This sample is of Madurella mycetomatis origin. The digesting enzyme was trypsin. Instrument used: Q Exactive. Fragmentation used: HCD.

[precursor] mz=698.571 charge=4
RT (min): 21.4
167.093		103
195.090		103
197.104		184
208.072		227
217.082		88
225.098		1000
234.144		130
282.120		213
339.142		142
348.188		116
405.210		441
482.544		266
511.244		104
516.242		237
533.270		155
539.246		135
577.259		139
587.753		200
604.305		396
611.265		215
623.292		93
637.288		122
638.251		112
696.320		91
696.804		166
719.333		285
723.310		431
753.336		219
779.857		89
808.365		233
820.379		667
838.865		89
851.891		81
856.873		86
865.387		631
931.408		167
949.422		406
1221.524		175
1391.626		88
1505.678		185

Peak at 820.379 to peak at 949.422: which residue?
Here the gap is 129.043, a match for glutamate (E) with its residue mass of 129.043.

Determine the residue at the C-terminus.
Lysine (K)

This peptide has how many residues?
27 amino acid residues.

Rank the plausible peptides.
SHGGPSDENRHVGDLGNIETDAQGNSK
Reliability: 99%

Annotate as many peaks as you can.
167.093 (HG-CO internal), 195.090 (HG internal), 197.104 (a2), 217.082 (TD internal), 225.098 (b2), 234.144 (y2), 282.120 (b3), 339.142 (b4), 348.188 (y3), 405.210 (y4), 482.544 (b14 3+), 516.242 (y5-NH3), 533.270 (y5), 539.246 (b16 3+), 577.259 (b17 3+), 587.753 (b11 2+), 604.305 (y6), 637.288 (b12 2+), 638.251 (b7), 719.333 (y7), 723.310 (b14 2+), 779.857 (b15 2+), 808.365 (b16 2+), 820.379 (y8), 856.873 (b17-NH3 2+), 865.387 (b17 2+), 931.408 (y9-H2O), 949.422 (y9)

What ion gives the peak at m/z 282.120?
m/z 282.120 = b3; the first 3 residues (SHG), charge 1+.

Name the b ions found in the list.
b2, b3, b4, b7, b11, b12, b14, b15, b16 and b17.